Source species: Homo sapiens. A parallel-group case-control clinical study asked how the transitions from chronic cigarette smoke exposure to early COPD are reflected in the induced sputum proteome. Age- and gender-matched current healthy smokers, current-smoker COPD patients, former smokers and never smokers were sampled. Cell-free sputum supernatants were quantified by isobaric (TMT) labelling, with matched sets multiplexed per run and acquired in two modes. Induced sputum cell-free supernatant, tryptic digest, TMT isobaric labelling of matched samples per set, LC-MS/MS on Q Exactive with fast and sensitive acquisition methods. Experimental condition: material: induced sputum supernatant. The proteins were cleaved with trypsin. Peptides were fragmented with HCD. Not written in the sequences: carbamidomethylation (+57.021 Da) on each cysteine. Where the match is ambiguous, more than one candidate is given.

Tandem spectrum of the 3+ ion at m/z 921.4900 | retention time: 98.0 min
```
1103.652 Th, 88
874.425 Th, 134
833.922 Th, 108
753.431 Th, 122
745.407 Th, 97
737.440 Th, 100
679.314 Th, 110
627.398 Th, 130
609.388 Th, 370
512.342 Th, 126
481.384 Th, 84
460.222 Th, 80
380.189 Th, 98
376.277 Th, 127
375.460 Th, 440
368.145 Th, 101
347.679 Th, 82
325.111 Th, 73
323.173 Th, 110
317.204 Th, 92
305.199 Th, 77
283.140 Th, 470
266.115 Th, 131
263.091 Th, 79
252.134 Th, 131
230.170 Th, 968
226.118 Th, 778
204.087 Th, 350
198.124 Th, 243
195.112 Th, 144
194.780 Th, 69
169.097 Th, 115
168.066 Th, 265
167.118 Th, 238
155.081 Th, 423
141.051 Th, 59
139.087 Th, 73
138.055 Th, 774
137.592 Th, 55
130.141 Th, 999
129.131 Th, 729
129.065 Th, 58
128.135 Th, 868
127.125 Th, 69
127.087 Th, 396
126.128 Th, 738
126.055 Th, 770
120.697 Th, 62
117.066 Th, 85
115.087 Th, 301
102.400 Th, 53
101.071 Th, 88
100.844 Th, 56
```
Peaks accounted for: 101.071 = a1, 737.440 = y6
Best match: QQQEEHRQLRELIAEHKPHIDK (0.60)